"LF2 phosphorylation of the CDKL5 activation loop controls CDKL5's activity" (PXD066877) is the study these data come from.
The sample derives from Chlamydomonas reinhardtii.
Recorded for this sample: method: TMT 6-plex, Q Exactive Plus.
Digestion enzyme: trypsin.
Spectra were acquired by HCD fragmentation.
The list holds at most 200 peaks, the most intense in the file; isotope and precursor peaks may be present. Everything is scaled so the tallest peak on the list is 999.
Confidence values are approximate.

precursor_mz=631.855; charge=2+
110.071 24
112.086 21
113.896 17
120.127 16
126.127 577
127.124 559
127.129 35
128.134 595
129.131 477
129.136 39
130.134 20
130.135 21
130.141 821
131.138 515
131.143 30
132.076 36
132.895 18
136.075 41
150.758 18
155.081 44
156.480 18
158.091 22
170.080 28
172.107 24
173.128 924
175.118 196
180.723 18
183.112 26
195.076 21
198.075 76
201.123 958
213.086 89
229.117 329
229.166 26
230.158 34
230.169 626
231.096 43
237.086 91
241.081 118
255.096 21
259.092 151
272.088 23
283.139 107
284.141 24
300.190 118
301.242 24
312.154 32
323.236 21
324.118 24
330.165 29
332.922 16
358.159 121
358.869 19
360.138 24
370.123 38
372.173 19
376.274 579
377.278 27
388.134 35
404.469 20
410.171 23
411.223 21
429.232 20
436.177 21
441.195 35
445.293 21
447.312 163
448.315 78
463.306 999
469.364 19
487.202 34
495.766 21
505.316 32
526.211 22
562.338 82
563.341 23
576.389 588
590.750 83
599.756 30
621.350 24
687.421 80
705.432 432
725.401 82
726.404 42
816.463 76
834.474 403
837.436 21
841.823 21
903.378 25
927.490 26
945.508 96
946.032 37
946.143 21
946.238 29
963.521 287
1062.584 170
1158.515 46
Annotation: 126.127 reporter, 127.124 reporter, 127.129 reporter, 128.134 reporter, 129.131 reporter, 129.136 reporter, 130.134 reporter, 130.135 reporter, 130.141 reporter, 131.138 reporter, 131.143 reporter, 173.128 a2, 183.112 b2-H2O, 201.123 b2, 229.117 int(VE), 230.169 cleaved tag, 231.096 int(EE-CO), 241.081 int(EE-H2O), 259.092 int(EE), 300.190 b3, 312.154 int(ELS-H2O), 330.165 int(ELS), 358.159 int(VEE), 370.123 int(EEE-H2O), 372.173 int(EEL), 376.274 y1, 377.278 y1 M+1, 388.134 int(EEE), 411.223 b4-H2O, 429.232 b4, 445.293 y2-H2O, 463.306 y2, 487.202 int(VEEE), 576.389 y3, 687.421 y4-H2O, 705.432 y4, 816.463 y5-H2O, 834.474 y5, 945.508 y6-H2O, 963.521 y6, 1062.584 y7
Match: TVVEEELSK[TMT6plex]
Confidence: 0.99
Mods: a TMT 6/10/11-plex tag on K9
Monoisotopic mass: 1261.6968 Da
Intensity explained: 83%
From protein: 14-3-3-like protein (P52908)
Order taken from the database: T1-V2